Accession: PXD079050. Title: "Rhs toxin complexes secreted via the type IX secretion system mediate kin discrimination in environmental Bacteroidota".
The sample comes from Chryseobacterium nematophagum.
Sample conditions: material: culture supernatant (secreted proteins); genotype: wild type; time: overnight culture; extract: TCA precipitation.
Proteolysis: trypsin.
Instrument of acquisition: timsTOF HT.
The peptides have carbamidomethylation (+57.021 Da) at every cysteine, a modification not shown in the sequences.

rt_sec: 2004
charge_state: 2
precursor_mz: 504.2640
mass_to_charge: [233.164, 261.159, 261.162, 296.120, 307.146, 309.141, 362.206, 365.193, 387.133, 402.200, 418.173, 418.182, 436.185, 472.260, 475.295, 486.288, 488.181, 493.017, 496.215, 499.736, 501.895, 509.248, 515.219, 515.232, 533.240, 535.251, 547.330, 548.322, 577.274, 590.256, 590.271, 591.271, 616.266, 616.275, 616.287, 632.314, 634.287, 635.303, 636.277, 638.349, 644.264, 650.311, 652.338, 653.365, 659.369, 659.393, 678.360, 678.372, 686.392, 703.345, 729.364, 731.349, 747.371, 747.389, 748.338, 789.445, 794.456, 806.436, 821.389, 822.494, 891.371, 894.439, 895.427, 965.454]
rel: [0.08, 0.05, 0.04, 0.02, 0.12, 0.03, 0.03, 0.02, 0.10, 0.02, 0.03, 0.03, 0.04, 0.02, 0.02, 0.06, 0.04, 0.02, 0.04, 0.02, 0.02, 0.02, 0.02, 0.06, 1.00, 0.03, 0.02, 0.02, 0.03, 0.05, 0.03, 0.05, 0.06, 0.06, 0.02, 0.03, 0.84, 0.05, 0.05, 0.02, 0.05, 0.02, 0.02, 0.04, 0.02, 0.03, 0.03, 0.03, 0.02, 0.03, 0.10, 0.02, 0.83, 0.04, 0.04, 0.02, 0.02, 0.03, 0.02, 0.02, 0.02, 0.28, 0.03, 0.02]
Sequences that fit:
- LFITPECK | 0.99
Explained intensity: 72%
Backbone bonds with an ion: 6 of 7
Neutral mass: 1006.513 Da
Order not fixed by the main ion series: C7-K8
Annotated peaks:
* 233.164 = a2
* 261.159 = b2
* 307.146 = y2
* 362.206 = int(FIT)
* 387.133 = int(PEC)
* 418.173 = y3-H2O
* 436.185 = y3
* 475.295 = b4
* 488.181 = int(TPEC)
* 515.232 = y4-H2O
* 533.240 = y4
* 616.275 = y5-H2O
* 634.287 = y5
* 729.364 = y6-H2O
* 747.371 = y6
* 894.439 = y7